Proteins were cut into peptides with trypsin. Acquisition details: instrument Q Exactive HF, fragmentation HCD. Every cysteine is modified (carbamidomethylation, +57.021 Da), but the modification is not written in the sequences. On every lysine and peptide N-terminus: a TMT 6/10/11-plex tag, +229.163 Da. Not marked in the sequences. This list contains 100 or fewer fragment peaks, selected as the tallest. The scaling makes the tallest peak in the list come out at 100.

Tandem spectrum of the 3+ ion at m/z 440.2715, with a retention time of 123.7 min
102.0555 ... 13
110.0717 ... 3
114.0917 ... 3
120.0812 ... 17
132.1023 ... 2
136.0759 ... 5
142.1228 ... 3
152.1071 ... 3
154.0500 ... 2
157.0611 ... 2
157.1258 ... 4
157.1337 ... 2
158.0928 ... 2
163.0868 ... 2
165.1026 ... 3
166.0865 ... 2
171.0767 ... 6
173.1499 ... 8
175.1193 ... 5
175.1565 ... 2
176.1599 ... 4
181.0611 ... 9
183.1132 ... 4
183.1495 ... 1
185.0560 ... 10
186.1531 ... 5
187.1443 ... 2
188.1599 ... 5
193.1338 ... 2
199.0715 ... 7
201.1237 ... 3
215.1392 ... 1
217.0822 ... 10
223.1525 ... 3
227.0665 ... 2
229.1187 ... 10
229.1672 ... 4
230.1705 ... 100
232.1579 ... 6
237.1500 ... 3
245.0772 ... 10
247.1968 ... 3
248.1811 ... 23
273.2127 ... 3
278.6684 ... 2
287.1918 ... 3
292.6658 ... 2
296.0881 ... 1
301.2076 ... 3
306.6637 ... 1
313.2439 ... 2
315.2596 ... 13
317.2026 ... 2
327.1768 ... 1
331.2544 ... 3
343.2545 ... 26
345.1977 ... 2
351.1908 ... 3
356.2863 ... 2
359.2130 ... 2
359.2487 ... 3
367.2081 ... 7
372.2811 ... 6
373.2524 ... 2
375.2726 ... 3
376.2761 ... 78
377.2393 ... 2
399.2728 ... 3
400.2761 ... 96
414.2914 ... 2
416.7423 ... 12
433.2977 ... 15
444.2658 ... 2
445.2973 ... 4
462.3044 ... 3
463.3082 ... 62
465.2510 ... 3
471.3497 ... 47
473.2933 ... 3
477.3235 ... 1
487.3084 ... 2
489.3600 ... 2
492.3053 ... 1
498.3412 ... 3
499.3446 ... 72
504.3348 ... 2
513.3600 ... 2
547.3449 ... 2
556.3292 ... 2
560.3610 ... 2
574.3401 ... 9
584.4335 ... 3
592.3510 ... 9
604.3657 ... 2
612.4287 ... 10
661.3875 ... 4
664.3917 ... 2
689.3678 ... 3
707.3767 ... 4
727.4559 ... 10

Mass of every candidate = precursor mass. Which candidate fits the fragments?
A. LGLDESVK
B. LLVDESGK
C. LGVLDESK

Candidate C. Matched b and y ions stand at 4 for A, 3 for B and 10 for C.

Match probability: 99%
Peaks accounted for: 102.0555 (Imm-E), 199.0715 (internal ES-H2O), 201.1237 (internal LD-CO), 217.0822 (internal ES), 223.1525 (y2-H2O 2+), 227.0665 (internal DE-H2O), 229.1187 (internal LD), 230.1705 (whole tag), 232.1579 (y2 2+), 245.0772 (internal DE), 315.2596 (a1), 343.2545 (b1), 359.2487 (y1-NH3), 372.2811 (a2), 376.2761 (y1), 400.2761 (b2), 445.2973 (y2-H2O), 463.3082 (y2), 471.3497 (a3), 499.3446 (b3), 574.3401 (y3-H2O), 584.4335 (a4), 592.3510 (y3), 612.4287 (b4), 689.3678 (y4-H2O), 707.3767 (y4), 727.4559 (b5)